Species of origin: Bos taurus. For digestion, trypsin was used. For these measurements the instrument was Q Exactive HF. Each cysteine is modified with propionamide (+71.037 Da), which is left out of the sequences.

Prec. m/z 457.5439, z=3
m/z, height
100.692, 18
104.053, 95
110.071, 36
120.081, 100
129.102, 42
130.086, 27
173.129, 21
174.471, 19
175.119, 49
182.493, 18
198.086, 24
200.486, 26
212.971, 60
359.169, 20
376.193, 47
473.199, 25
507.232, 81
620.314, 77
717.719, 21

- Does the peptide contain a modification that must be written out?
  No reportable modification.

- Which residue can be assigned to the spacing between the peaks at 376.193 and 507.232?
  The spacing comes out at 131.039. That corresponds to methionine (M), residue mass 131.040.

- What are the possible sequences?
  SQQEFMLMNSR
Posterior probability: 0.99

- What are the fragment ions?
  y(1) (175.119), y(3) (376.193), y(4) (507.232), y(5) (620.314), b(4) (473.199), y(3)-NH3 (359.169), b(2)-H2O (198.086), immonium M (104.053), immonium F (120.081)